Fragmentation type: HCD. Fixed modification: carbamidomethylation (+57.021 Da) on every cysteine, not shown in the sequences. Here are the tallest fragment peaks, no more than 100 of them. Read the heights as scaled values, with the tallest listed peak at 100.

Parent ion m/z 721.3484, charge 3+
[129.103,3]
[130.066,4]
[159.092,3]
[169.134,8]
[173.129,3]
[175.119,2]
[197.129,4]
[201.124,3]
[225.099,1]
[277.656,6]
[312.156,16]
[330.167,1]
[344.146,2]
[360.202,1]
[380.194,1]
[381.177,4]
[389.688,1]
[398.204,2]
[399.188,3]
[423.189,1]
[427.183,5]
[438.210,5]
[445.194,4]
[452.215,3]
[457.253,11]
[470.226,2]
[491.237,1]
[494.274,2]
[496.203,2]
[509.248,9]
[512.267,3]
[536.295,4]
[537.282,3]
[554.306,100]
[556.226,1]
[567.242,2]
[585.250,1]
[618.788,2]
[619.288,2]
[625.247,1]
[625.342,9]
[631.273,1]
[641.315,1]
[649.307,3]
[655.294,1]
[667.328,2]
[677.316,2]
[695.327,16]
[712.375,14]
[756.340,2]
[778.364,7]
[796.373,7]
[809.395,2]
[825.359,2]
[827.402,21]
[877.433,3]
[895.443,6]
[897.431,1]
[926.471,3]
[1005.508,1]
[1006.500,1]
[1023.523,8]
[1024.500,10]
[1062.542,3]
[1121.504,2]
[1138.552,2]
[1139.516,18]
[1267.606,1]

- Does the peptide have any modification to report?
  No modification to report.

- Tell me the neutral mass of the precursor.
  From (m/z − 1.00728) × 3 we get 2161.023 Da.

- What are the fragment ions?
  y1 +R (175.119) | y3 +GQ (360.202) | y4 +P (457.253) | y5 +P (554.306) | y5(2+) (277.656) | y6 +A (625.342) | y7 +S (712.375) | y8 +D (827.402) | y9 +V (926.471) | y10 +P (1023.523) | y10(2+) (512.267) | y11 +D (1138.552) | b2 +HS (225.099) | b4 +NV (438.210) | b5 +A (509.248) | b6 +W (695.327) | b7 +T (796.373) | b8 +V (895.443) | b10 +ED (1139.516) | b11(2+) +P (618.788) | y5-NH3 (537.282) | y8-H2O (809.395) | y10-H2O (1005.508) | y10-NH3 (1006.500) | b5-H2O (491.237) | b6-H2O (677.316) | b7-H2O (778.364) | b7-H2O(2+) (389.688) | b8-H2O (877.433) | b10-H2O (1121.504) | a6 (667.328) | PV-CO internal (169.134) | TV-CO internal (173.129) | PV internal (197.129) | TV internal (201.124) | DPV internal (312.156) | TVE internal (330.167) | VED internal (344.146) | PPGQ internal (380.194) | PVDS internal (399.188) | DPVD internal (427.183) | TVED internal (445.194) | PVDSA internal (470.226) | imm(W) (159.092) | b11(2+) M+1 (619.288)

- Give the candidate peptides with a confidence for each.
    HSNVAWTVEDPVDSAPPGQR, 0.99

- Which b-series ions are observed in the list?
  b2, b4, b5, b6, b7, b8, b10 and b11.

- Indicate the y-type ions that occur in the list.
  y1, y3, y4, y5, y6, y7, y8, y9, y10 and y11.

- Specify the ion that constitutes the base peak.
  The identity of the m/z 554.306 peak is y5: the last 5 residues (PPGQR), charge 1+.

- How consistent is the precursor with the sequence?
  Using the theoretical m/z of 721.3469, one obtains an error of +2.1 ppm.